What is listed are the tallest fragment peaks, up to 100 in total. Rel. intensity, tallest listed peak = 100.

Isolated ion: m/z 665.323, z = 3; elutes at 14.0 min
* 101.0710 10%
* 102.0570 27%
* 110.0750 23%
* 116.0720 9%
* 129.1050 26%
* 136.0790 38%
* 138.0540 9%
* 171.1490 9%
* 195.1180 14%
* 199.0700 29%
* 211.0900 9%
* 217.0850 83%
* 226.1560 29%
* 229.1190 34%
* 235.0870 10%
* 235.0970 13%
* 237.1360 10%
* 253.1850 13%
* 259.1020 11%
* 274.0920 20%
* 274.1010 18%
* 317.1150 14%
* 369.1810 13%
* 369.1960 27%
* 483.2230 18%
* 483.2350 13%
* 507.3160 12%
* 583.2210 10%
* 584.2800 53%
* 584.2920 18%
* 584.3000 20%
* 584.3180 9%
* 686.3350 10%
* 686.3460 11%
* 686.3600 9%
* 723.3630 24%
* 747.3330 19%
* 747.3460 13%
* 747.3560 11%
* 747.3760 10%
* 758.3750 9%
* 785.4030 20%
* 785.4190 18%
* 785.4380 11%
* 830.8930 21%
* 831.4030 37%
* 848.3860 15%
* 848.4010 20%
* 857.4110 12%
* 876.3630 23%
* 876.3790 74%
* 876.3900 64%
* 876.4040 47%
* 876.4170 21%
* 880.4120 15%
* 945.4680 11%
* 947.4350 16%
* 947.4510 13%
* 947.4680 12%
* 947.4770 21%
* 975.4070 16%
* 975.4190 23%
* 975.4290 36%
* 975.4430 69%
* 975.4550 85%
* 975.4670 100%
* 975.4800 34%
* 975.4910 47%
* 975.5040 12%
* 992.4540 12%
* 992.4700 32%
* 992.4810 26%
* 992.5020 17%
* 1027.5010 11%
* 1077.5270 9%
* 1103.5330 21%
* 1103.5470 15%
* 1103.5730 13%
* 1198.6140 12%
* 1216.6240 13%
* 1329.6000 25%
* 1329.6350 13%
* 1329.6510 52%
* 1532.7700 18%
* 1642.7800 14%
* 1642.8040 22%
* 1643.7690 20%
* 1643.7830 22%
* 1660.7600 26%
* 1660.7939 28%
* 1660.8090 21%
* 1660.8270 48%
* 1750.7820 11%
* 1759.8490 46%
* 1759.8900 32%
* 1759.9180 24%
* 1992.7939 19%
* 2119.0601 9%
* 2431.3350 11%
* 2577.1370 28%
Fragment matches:
| m/z | ion |
|---|---|
| 235.0970 | y_2 |
| 369.1810 | b_3 |
| 483.2350 | b_4 |
| 584.2800 | b_5 |
| 747.3460 | b_6 |
| 876.3900 | b_7 |
| 975.4550 | b_8 |
| 1103.5470 | b_9 |
| 1216.6240 | b_10 |
| 723.3630 | b_12++ |
| 1660.7939 | b_14 |
| 830.8930 | b_14++ |
| 1759.8490 | b_15 |
| 217.0850 | y_2-H2O |
| 747.3560 | y_13-H2O++ |
| 237.1360 | b_2-NH3 |
| 1198.6140 | b_10-H2O |
| 1642.7800 | b_14-H2O |
| 1643.7690 | b_14-NH3 |
| 848.3860 | a_7 |
| 101.0710 | immonium Q |
| 1643.7830 | b_14-H2O isotope |
Possible peptides:
1. RPDNTYEVKIDNSQVES [99%]
Calculated mass: 1992.9389 Da
Matched intensity: 26%
Residues the ladder does not order: R1-D3, D11-N12, S13-Q14, E16-S17

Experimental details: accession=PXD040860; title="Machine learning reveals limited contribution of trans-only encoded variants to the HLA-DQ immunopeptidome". Sampled organism(s): Homo sapiens. The sample: run type: fraction series; strain: IHW09100; material: HLA-homozygous B lymphoblastoid cells; medium: RPMI with 15% fetal bovine serum and sodium pyruvate; extract: HLA-DQ-bound peptides (SPVL3 antibody affinity eluate); fraction: RP-HPLC fraction 18. Proteolytic digestion was not part of the sample preparation. The instrument in this experiment was TripleTOF 5600.